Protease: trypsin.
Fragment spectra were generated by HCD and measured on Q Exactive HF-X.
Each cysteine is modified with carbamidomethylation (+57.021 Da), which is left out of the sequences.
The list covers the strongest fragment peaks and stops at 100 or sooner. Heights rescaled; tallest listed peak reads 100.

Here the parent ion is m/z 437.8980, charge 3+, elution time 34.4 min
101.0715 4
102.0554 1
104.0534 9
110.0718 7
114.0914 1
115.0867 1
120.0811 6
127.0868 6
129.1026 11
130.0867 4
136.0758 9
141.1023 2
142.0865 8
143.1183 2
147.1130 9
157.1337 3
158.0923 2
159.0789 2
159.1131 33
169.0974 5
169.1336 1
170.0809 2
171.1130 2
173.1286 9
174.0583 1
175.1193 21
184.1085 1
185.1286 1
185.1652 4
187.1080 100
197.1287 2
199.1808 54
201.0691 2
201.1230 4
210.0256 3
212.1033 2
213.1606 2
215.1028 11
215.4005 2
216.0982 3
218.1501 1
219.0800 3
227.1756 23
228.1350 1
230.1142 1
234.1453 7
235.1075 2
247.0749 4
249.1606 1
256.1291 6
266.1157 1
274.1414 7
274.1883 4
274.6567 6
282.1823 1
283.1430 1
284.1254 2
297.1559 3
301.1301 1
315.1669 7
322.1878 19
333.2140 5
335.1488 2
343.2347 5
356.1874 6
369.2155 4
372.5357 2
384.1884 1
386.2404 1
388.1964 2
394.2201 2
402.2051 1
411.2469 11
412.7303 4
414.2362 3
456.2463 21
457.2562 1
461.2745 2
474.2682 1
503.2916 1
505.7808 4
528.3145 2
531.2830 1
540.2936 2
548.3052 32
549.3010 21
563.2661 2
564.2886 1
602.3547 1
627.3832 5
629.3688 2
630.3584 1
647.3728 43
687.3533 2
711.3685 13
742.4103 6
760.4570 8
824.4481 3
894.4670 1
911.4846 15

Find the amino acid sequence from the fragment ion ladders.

The precursor at m/z 437.8980 with charge 3+ has a neutral mass of 1310.672 Da.

y series, reading in from the C-terminus, initial value water plus a proton (19.018):
y1 175.1193: +156.1015 = R
y2 274.1883: +99.0690 = V
y3 411.2469: +137.0586 = H
y4 548.3052: +137.0583 = H
y5 711.3685: +163.0633 = Y
y6 824.4481: +113.0796 = L/I
y7 911.4846: +87.0365 = S
From the last y ion to the whole peptide (MH+): 400.19 = a gap, not read here

Result: (400.19 Da)SLYHHVR, incomplete where a mass is shown. L = Leu or Ile.

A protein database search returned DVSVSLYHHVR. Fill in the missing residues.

The gap of 400.19 is DVSV, calculated 400.196.
The peptide's calculated mass is 1310.673 Da.

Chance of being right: 99%
Ion assignments:
  175.1193 y1
  274.1883 y2
  411.2469 y3
  548.3052 y4
  274.6567 y4++
  711.3685 y5
  356.1874 y5++
  824.4481 y6
  412.7303 y6++
  911.4846 y7
  456.2463 y7++
  505.7808 y8++
  549.3010 y9++
  215.1028 b2
  158.0923 y1-NH3
  394.2201 y3-NH3
  531.2830 y4-NH3
  894.4670 y7-NH3
  540.2936 y9-H2O++
  284.1254 b3-H2O
  187.1080 a2
  274.1414 a3
  173.1286 int SL-CO
  201.1230 int SL
  301.1301 int YH
  110.0718 imm(H)
  136.0758 imm(Y)
Likely also present: LLVSQVSK [z=2] - y1 147.1130, b2 227.1756, y2 234.1453, y3 333.2140, y4 461.2745, y6 647.3728, y7 760.4570